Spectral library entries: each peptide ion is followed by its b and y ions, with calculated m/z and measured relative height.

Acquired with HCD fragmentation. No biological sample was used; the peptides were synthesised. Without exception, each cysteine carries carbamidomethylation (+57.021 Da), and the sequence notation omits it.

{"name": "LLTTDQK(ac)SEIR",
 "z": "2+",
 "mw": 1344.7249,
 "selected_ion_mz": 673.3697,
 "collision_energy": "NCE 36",
 "Mz": [175.119, 227.175, 288.203, 328.223, 401.725, 417.246, 459.238, 504.278, 509.762, 674.383, 802.442, 917.469, 1018.516, 1119.564, 1232.648],
 "rel": [19, 39, 30, 6, 3, 8, 1, 33, 1, 33, 57, 57, 60, 100, 9],
 "label": ["y1+", "b2+", "y2+", "b3+", "y6++", "y3+", "y7++", "y4+", "y8++", "y5+", "y6+", "y7+", "y8+", "y9+", "y10+"]}

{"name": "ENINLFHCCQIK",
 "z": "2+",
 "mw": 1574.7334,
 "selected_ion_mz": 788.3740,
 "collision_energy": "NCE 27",
 "Mz": [147.113, 244.093, 260.197, 357.177, 388.255, 471.220, 548.286, 553.268, 584.304, 610.289, 658.779, 666.831, 708.317, 715.321, 723.853, 731.372, 845.376, 868.431, 992.444, 1028.462, 1105.528, 1188.492, 1219.571, 1316.551, 1332.655, 1429.635],
 "rel": [32, 67, 13, 16, 3, 24, 20, 4, 33, 32, 4, 34, 53, 6, 22, 6, 95, 11, 100, 5, 37, 5, 51, 17, 5, 15],
 "label": ["y1+", "b2+", "y2+", "b3+", "y3+", "b4+", "y4+", "y8++", "b5+", "y9++", "b10++", "y10++", "y5+", "b11++", "y11++", "b6+", "y6+", "b7+", "y7+", "b8+", "y8+", "b9+", "y9+", "b10+", "y10+", "b11+"]}

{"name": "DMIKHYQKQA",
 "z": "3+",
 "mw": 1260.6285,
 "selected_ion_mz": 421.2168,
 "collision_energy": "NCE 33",
 "Mz": [218.114, 247.075, 313.160, 319.169, 346.208, 360.159, 387.698, 451.746, 458.721, 474.267, 488.254, 508.288, 522.768, 573.808, 586.798, 625.313, 637.330, 774.389, 788.376, 902.484, 916.435],
 "rel": [26, 49, 7, 7, 35, 5, 56, 58, 7, 23, 2, 100, 26, 16, 5, 5, 21, 42, 5, 5, 9],
 "label": ["y2+", "b2+", "b5++", "y5++", "y3+", "b3+", "y6++", "y7++", "b7++", "y4+", "b4+", "y8++", "b8++", "y9++", "b9++", "b5+", "y5+", "y6+", "b6+", "y7+", "b7+"]}

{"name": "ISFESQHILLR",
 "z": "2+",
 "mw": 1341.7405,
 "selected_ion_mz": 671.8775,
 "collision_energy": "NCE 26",
 "Mz": [175.119, 201.123, 288.203, 401.287, 433.764, 477.234, 498.285, 514.371, 571.819, 615.336, 651.430, 779.489, 829.384, 866.521, 942.468, 995.563, 1055.552, 1142.632, 1168.636, 1229.664],
 "rel": [29, 31, 14, 20, 9, 10, 19, 15, 79, 100, 37, 13, 14, 50, 14, 30, 14, 18, 9, 12],
 "label": ["y1+", "b2+", "y2+", "y3+", "y7++", "b4+", "y8++", "y4+", "y9++", "y10++", "y5+", "y6+", "b7+", "y7+", "b8+", "y8+", "b9+", "y9+", "b10+", "y10+"]}